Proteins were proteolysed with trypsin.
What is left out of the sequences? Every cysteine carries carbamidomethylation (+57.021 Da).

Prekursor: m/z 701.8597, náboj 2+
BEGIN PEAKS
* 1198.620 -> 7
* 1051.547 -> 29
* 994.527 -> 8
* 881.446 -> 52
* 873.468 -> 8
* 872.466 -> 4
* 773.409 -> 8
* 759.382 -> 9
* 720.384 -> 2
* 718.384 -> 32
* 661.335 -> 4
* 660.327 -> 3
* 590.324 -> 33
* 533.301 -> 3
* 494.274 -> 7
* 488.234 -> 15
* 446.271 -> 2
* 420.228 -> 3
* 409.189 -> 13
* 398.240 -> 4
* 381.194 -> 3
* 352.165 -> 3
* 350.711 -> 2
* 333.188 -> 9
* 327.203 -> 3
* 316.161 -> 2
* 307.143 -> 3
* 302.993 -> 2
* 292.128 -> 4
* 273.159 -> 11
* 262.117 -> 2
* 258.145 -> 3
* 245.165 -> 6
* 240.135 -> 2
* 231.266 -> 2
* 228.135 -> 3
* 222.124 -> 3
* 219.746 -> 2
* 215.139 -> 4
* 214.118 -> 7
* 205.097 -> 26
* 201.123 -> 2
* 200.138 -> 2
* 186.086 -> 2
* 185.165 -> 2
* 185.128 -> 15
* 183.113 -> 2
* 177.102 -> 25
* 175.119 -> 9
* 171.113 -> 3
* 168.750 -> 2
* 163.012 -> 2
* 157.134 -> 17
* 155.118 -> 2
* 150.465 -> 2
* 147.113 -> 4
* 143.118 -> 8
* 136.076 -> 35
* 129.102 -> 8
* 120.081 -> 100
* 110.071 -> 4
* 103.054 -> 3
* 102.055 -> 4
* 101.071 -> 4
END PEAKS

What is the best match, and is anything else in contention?
GFFGLYQGSISAR (confidence 0.99)

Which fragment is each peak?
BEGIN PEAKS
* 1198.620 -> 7 [y11]
* 1051.547 -> 29 [y10]
* 994.527 -> 8 [y9]
* 881.446 -> 52 [y8]
* 873.468 -> 8 [none]
* 872.466 -> 4 [none]
* 773.409 -> 8 [none]
* 759.382 -> 9 [none]
* 720.384 -> 2 [none]
* 718.384 -> 32 [y7]
* 661.335 -> 4 [none]
* 660.327 -> 3 [none]
* 590.324 -> 33 [y6]
* 533.301 -> 3 [y5]
* 494.274 -> 7 [none]
* 488.234 -> 15 [none]
* 446.271 -> 2 [y4]
* 420.228 -> 3 [none]
* 409.189 -> 13 [b4]
* 398.240 -> 4 [none]
* 381.194 -> 3 [a4]
* 352.165 -> 3 [b3]
* 350.711 -> 2 [none]
* 333.188 -> 9 [y3]
* 327.203 -> 3 [none]
* 316.161 -> 2 [y3-NH3]
* 307.143 -> 3 [none]
* 302.993 -> 2 [none]
* 292.128 -> 4 [internal-YQ]
* 273.159 -> 11 [none]
* 262.117 -> 2 [none]
* 258.145 -> 3 [internal-GSI]
* 245.165 -> 6 [none]
* 240.135 -> 2 [internal-GSI-H2O]
* 231.266 -> 2 [none]
* 228.135 -> 3 [none]
* 222.124 -> 3 [none]
* 219.746 -> 2 [none]
* 215.139 -> 4 [none]
* 214.118 -> 7 [none]
* 205.097 -> 26 [b2]
* 201.123 -> 2 [internal-SI]
* 200.138 -> 2 [none]
* 186.086 -> 2 [internal-QG]
* 185.165 -> 2 [none]
* 185.128 -> 15 [none]
* 183.113 -> 2 [internal-SI-H2O]
* 177.102 -> 25 [a2]
* 175.119 -> 9 [y1]
* 171.113 -> 3 [internal-GL]
* 168.750 -> 2 [none]
* 163.012 -> 2 [none]
* 157.134 -> 17 [none]
* 155.118 -> 2 [none]
* 150.465 -> 2 [none]
* 147.113 -> 4 [none]
* 143.118 -> 8 [internal-GL-CO]
* 136.076 -> 35 [imm(Y)]
* 129.102 -> 8 [none]
* 120.081 -> 100 [imm(F)]
* 110.071 -> 4 [none]
* 103.054 -> 3 [none]
* 102.055 -> 4 [none]
* 101.071 -> 4 [imm(Q)]
END PEAKS

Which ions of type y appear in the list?
y1, y3, y4, y5, y6, y7, y8, y9, y10 and y11.

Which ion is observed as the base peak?
m/z 120.081 corresponds to imm(F), i.e. the immonium ion of phenylalanine.

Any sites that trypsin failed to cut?
No missed cleavages.